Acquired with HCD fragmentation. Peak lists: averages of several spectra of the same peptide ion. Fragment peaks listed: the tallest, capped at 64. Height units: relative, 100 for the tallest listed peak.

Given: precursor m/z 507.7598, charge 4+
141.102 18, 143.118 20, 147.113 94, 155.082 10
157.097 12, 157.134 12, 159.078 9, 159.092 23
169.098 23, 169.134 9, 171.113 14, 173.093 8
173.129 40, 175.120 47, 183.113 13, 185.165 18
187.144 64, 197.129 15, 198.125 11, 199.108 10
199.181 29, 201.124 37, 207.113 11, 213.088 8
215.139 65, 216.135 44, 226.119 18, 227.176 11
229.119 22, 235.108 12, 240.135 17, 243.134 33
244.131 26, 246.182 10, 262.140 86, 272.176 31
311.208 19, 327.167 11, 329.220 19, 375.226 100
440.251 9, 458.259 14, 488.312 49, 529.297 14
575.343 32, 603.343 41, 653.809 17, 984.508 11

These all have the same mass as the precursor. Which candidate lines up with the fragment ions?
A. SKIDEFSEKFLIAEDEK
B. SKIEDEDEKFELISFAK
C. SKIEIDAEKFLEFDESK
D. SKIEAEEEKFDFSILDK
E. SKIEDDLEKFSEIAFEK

D, peptide SKIEAEEEKFDFSILDK. Matched b and y fragment ions: 3 for A, 5 for B, 4 for C, 11 for D and 4 for E.

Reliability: 0.99
Explained peaks: y3 375.226, y1 147.113, y2 262.140, int IE-CO 215.139, y4 488.312, b2 216.135, int SI-CO 173.129, int SI 201.124, int IE 243.134, y5 575.343, int IL-CO 199.181, y2-H2O 244.131, int LD 229.119, b3-H2O 311.208, b3 329.220, b11(2+) 653.809, b5 529.297, b4 458.259, int SI-H2O 183.113, int FS 235.108, y8 984.508, int IL 227.176, b2-H2O 198.125, int FS-CO 207.113, b2-NH3 199.108, b4-H2O 440.251